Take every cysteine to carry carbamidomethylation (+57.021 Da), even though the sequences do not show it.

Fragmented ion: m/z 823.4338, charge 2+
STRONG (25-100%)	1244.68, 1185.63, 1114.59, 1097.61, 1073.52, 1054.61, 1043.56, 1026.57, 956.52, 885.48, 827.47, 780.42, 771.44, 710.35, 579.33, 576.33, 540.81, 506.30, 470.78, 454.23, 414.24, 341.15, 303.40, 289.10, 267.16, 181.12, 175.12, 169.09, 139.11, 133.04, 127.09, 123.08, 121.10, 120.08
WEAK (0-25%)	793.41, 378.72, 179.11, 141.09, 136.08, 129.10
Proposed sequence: AGCLFAYLK[+43.0058]SVAFR, probability 40%
Assigned peaks:
ion	m/z
imm(F)	120.08
imm(C(cam))	133.04
imm(Y)	136.08
y1+	175.12
b3+	289.10
y5+	579.33
y8+	1026.57
y9+	1097.61
y10+	1244.68

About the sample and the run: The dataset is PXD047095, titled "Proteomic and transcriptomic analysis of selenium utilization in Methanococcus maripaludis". Sample source (organism): Methanococcus maripaludis. The study asks which genes and proteins of the methanogenic archaeon Methanococcus maripaludis respond to selenium supply. Five replicate cultures grown with selenite (culture 0) were serially passaged eight times in selenium-free medium (cultures 1 to 8), and the proteome and transcriptome of selenium-adequate and selenium-depleted cells were compared. Selenium sources and putative transporter mutants were further tested with a reporter strain. Conditions of this sample: strain: JJ (DSM 2067); genome: CP026606; material: cells; medium: McSe medium. Peptides were produced with trypsin as the protease. Instrument: Q Exactive, HCD.